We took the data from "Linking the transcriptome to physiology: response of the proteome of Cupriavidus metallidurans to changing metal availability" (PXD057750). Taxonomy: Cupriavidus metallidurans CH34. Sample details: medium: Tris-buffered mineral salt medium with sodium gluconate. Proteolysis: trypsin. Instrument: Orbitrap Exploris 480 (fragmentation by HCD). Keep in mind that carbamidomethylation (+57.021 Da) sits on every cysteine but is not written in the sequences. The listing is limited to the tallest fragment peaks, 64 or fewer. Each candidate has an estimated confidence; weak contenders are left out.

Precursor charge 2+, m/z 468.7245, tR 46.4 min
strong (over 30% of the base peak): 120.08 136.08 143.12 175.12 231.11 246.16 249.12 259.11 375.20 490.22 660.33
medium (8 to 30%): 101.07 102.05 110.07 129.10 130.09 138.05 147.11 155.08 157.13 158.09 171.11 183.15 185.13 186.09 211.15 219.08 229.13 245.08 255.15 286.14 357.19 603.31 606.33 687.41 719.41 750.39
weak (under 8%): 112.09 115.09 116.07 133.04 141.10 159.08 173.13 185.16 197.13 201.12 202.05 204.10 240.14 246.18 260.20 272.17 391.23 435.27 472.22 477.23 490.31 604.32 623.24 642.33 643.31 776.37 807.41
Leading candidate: EFGLDEAR
Confidence: high, 99%
PTMs: none; Molecular formula: C40H61N11O15; Explained intensity: 60%; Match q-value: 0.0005; Source protein: Histidinol-phosphate aminotransferase (hisC, Q1LQH3); Protein's organism: Cupriavidus metallidurans
Fragment matches: 102.05 is a1 | 112.09 is Imm-R-NH3 | 120.08 is Imm-F | 143.12 is int. GL-CO | 158.09 is y1-NH3 | 171.11 is int. GL | 175.12 is y1 | 229.13 is y2-NH3 | 245.08 is int. DE | 246.16 is y2 | 249.12 is a2 | 259.11 is b2-H2O | 286.14 is int. GLD | 357.19 is y3-H2O | 375.20 is y3 | 472.22 is y4-H2O | 490.22 is y4 | 603.31 is y5 | 660.33 is y6